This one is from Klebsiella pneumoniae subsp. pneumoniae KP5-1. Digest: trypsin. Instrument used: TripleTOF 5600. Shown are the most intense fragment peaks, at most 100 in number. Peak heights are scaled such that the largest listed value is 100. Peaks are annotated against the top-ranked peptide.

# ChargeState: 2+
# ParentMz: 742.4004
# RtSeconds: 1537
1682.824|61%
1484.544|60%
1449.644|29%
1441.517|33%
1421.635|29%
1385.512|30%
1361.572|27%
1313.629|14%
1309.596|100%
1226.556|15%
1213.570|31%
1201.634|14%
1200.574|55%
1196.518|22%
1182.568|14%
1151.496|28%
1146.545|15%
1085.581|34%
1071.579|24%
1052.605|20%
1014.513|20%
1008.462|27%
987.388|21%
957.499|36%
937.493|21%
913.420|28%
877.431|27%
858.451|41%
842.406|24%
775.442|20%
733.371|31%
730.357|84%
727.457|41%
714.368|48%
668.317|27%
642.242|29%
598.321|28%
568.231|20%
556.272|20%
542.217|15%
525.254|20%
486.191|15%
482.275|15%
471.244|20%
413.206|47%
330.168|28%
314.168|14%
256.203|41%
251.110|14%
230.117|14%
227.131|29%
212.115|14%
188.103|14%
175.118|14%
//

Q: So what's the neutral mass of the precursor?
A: A neutral mass of 1482.786 Da follows from (m/z − 1.00728) × 2.

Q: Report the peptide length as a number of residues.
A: Peptide length = 15 residues.

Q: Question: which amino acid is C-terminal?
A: Arginine, R.

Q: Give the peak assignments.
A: y(1) = 175.118; y(7) = 730.357; y(8) = 858.451; y(9) = 957.499; y(10) = 1014.513; y(11) = 1085.581; y(12) = 1200.574; y(12)-H2O = 1182.568; a(3) = 256.203; parent-H2O++ = 733.371

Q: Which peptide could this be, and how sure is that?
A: GLLDAGVKPC(cam)GLGAR
Est. probability: 99%

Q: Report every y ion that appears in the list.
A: y1, y7, y8, y9, y10, y11 and y12.

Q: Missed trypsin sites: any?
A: Missed sites: 0.

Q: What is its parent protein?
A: Aminomethyltransferase (gcvT, A6TDR7), residues 210 to 224.